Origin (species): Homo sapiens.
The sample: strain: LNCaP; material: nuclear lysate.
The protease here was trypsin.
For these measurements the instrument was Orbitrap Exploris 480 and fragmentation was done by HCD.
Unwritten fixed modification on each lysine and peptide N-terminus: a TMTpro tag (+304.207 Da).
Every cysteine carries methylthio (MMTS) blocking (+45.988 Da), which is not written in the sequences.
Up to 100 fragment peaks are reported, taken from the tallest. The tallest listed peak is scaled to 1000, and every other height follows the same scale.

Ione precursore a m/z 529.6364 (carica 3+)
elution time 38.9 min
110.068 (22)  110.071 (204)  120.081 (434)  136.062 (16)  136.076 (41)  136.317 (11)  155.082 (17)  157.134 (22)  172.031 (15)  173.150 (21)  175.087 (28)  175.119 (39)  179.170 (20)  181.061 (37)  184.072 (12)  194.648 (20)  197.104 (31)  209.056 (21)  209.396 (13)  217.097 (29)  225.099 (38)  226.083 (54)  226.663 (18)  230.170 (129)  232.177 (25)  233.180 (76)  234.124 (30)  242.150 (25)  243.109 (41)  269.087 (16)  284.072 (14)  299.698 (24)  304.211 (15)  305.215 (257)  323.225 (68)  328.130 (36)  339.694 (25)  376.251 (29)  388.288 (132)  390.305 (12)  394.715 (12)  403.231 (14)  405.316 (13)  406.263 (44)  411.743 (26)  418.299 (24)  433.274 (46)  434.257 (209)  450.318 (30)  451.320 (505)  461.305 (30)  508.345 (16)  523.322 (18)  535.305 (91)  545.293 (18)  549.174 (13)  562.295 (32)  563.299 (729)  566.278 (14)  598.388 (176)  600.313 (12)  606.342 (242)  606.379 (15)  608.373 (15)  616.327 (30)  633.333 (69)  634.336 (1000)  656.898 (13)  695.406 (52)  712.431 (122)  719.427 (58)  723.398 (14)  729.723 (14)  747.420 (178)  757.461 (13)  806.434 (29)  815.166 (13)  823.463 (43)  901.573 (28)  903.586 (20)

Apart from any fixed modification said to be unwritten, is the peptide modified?
No.

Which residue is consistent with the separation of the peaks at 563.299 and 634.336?
The peaks are 71.037 apart, matching alanine (A) with residue mass 71.037.

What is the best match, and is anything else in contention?
EEAIQNFK - 0.99

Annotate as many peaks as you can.
- immonium F, 120.081
- internal-IQ, 242.150
- internal-QN, 243.109
- y2^2, 299.698
- cleaved tag, 305.215
- a1, 406.263
- b1, 434.257
- y1, 451.320
- a2, 535.305
- b2-18, 545.293
- b2, 563.299
- y2, 598.388
- a3, 606.342
- b3-18, 616.327
- b3, 634.336
- y3-17, 695.406
- y3, 712.431
- a4, 719.427
- b4, 747.420
- y4-17, 823.463

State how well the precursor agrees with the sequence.
With a calculated m/z of 529.6393, the error comes to -5.5 ppm.

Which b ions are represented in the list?
b1, b2, b3 and b4.

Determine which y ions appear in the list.
y1, y2 and y3.

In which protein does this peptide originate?
Transcription elongation regulator 1 (TCERG1, O14776), residues 897 to 904.